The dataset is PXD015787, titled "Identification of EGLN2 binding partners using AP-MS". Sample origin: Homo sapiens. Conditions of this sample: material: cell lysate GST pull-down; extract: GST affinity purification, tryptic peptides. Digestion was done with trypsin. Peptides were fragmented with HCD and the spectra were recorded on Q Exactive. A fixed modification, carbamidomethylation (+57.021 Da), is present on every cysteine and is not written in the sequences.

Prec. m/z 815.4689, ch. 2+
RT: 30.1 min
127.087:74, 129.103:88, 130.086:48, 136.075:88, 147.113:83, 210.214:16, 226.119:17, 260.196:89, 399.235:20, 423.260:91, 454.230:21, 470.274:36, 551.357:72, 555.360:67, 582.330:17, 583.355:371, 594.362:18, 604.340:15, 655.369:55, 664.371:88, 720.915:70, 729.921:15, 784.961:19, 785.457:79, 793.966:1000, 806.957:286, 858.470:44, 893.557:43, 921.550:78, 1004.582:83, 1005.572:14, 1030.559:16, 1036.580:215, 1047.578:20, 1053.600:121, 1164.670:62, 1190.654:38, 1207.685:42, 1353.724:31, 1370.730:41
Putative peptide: RIEAIPQIDK[+43.0058]YLK
Reliability: strong
Other possibilities: nothing close
Formula: C74H124N20O21 | Calculated monoisotopic mass: 1628.9250 Da | Precursor error: -1.1 ppm | Matched intensity: 50% | Bond coverage: 8 of 12 | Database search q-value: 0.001 | Protein match: Glutathione S-transferase class-mu 26 kDa isozyme (P08515) | Protein's organism: Schistosoma japonicum | Stretches of unproven order: R1-E3, P6-I8
Peak labels: 583.355: b5; 806.957: precursor-17^2; 1036.580: b9; 423.260: y3; 260.196: y2; 136.075: imm Y; 129.103: y1-18; 147.113: y1; 921.550: b8; 555.360: a5; 130.086: y1-17; 893.557: a8; 1207.685: b10; 1370.730: b11; 1190.654: b10-17; 470.274: b4; 1353.724: b11-17; 454.230: int(PQID); 1047.578: y8; 399.235: b3; 594.362: y4; 226.119: int(PQ); 1030.559: y8-17; 604.340: b10^2